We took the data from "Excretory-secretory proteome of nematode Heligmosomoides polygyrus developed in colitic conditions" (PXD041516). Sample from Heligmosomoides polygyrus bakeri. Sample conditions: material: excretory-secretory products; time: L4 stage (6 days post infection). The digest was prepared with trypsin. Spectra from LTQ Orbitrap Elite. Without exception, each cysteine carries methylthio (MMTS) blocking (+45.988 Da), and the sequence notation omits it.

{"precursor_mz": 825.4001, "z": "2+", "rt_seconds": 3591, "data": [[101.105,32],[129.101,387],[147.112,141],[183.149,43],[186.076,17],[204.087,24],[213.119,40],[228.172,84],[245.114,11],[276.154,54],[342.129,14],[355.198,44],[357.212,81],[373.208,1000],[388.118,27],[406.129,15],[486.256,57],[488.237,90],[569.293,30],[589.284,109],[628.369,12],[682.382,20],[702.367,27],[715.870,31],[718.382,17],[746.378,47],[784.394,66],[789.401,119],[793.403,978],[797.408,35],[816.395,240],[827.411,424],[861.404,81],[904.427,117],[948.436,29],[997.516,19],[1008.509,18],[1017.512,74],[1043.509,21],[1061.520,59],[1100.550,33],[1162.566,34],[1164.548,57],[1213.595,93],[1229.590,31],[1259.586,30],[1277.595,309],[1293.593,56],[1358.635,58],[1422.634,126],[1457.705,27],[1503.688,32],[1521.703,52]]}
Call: KVEEM(ox)IDSITDPEK (almost certain)
Formula: C69H116N16O28S
Theoretical neutral mass: 1648.7866 Da
Matched intensity: 87%
Protein: F-BAR domain-containing protein (HPBE_LOCUS9834, A0A3P7ZEG5)
Observed mass: 1648.786 Da
Order taken from the database: none
Matched peaks:
mz,ion
129.101,y1-H2O
147.112,y1
228.172,b2
276.154,y2
342.129,internal DPE
355.198,y3-H2O
357.212,b3
373.208,y3
388.118,internal EEM(ox)-H2O
406.129,internal EEM(ox)
486.256,b4
488.237,y4
569.293,b5-CH4SO
589.284,y5
682.382,b6-CH4SO
702.367,y6
718.382,a6
746.378,b6
789.401,y7
793.403,parent-CH4SO^2
797.408,b7-CH4SO
816.395,parent-H2O^2
861.404,b7
904.427,y8
948.436,b8
997.516,b9-CH4SO
1017.512,y9
1043.509,b9-H2O
1061.520,b9
1100.550,y10-CH4SO
1162.566,b10
1164.548,y10
1213.595,b11-CH4SO
1229.590,y11-CH4SO
1259.586,b11-H2O
1277.595,b11
1293.593,y11
1358.635,y12-CH4SO
1422.634,y12
1457.705,y13-CH4SO
1503.688,b13
1521.703,y13